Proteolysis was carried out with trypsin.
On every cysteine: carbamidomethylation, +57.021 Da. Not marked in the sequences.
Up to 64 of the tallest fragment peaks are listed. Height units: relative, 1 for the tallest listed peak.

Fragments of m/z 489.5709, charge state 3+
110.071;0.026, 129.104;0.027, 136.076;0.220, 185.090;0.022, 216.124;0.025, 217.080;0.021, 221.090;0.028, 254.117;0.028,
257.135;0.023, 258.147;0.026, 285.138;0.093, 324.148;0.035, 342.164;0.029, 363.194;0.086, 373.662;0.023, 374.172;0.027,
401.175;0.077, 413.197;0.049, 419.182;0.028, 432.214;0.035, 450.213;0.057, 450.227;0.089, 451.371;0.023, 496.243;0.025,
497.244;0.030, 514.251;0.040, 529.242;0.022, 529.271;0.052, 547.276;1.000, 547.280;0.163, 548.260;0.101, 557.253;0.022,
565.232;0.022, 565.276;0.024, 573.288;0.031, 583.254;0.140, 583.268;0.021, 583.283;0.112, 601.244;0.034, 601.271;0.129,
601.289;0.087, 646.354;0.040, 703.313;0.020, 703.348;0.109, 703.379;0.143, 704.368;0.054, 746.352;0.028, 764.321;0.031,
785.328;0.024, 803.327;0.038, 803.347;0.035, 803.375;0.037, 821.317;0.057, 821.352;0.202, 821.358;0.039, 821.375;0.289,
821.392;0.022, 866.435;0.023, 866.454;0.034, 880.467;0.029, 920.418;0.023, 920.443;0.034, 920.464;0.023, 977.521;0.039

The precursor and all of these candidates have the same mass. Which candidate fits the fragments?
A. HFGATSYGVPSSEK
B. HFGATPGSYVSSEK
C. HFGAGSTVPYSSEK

A; HFGATSYGVPSSEK. Totals of matched b and y ions: 14 for A, 6 for B and 6 for C.

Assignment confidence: confident, 99%
Fragment ions:
110.071	Imm-H
129.104	y1-H2O
136.076	Imm-Y
185.090	int PS
217.080	int SE
221.090	int YG
257.135	a2
258.147	y2-H2O
285.138	b2
324.148	b3-H2O
342.164	b3
363.194	y3
373.662	b7-H2O++
401.175	int PSSE
413.197	b4
432.214	y4-H2O
450.213	y4
496.243	b5-H2O
514.251	b5
529.271	y5-H2O
547.276	y5
573.288	a6
583.268	b6-H2O
583.283	y12-NH3++
601.271	b6
646.354	y6
703.348	y7
746.352	b7-H2O
764.321	b7
803.347	b8-H2O
821.358	b8
866.435	y8
920.418	b9